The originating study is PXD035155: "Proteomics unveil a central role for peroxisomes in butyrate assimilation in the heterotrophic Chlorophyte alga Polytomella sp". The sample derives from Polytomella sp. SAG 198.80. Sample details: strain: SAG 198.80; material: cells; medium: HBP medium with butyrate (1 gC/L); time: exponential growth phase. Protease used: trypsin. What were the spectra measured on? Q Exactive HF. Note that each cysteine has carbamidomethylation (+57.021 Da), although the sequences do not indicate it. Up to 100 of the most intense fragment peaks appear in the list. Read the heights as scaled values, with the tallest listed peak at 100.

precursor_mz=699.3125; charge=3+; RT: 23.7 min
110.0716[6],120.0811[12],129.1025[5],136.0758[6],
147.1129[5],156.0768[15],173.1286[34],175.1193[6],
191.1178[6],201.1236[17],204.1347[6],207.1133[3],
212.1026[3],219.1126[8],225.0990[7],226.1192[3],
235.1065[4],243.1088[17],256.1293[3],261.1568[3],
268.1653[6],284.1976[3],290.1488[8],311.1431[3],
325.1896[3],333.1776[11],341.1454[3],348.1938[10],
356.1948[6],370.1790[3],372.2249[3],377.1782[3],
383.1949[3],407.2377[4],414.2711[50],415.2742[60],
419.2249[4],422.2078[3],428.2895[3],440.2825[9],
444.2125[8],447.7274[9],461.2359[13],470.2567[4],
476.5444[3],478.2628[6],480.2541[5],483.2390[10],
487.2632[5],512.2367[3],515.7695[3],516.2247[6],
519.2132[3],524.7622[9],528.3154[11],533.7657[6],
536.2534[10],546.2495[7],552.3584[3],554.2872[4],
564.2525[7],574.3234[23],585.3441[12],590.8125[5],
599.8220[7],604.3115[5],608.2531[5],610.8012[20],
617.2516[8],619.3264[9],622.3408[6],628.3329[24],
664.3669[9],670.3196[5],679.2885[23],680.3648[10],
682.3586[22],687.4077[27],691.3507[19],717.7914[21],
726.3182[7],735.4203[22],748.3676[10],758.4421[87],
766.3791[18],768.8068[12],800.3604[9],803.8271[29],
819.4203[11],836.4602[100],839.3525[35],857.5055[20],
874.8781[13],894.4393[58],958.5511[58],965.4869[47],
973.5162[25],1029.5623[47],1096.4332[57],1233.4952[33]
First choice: SIFAAATGGSHGSASDYCLSH
Estimated confidence: 0.99
Modifications: only the fixed ones
Calculated mass: 2094.9065 Da
Mass error: +4.4 ppm
Intensity explained: 26%
Backbone bonds with an ion: 12 of 20
Measured neutral mass: 2094.916 Da
Assigned peaks: 1096.43 is y10 | 839.35 is y17++ | 173.13 is a2 | 1233.50 is y11 | 803.83 is y16++ | 679.29 is y5 | 717.79 is y14++ | 201.12 is b2 | 243.11 is y2 | 156.08 is y1 | 874.88 is y18++ | 120.08 is imm. F | 348.19 is b3 | 290.15 is int(FAA) | 617.25 is y11++ | 225.10 is y2-H2O | 136.08 is imm. Y | 356.19 is y3 | 110.07 is imm. H | 516.22 is y4 | 608.25 is y11-H2O++ | 419.22 is b4